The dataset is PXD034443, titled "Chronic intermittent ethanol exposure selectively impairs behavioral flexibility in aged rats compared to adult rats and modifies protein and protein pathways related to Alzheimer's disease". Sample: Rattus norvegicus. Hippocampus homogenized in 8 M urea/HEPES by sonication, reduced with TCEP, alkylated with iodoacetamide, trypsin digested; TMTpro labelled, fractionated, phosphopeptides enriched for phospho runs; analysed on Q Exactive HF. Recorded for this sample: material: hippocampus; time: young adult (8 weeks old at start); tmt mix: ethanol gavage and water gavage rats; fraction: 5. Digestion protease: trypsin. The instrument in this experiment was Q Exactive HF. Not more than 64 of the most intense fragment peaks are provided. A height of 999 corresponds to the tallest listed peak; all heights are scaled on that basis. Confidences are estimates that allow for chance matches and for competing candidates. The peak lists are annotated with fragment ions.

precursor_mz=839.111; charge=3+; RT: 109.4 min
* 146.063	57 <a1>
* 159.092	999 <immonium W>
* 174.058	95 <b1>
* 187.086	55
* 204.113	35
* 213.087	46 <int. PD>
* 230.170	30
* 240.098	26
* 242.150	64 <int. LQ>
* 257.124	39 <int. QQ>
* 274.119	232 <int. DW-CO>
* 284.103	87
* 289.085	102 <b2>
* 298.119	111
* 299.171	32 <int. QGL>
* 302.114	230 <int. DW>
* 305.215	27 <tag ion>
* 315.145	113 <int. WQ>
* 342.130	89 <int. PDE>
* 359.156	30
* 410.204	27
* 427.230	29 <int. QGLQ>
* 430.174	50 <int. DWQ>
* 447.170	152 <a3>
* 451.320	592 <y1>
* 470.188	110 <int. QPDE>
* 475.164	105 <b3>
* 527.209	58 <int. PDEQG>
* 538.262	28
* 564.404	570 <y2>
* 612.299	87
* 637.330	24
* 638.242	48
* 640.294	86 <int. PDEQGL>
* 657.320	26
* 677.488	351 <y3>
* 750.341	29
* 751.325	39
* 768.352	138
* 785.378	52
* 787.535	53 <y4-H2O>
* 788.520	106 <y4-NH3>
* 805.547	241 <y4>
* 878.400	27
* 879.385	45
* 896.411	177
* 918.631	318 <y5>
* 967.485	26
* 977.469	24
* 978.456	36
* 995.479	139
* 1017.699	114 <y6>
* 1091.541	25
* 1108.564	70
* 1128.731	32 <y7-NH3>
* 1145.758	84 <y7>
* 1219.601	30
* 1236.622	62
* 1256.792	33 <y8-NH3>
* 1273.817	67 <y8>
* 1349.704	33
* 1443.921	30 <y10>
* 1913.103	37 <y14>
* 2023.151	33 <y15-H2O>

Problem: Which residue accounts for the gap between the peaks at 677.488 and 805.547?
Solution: The residue matching the gap of 128.059 is glutamine (Q), residue mass 128.059.

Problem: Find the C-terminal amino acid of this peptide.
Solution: Lysine, symbol K.

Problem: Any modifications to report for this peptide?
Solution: Yes. Present: acetylation on the N-terminus and a TMTpro tag on K18.

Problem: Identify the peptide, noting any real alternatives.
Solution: (ac)-MDWQPDEQGLQQVLQLLK(tmtpro) (almost certain)

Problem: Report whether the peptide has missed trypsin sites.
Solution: The peptide contains none.

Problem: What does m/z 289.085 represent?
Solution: The m/z 289.085 peak is b2, meaning the first 2 residues (MD), charge 1+.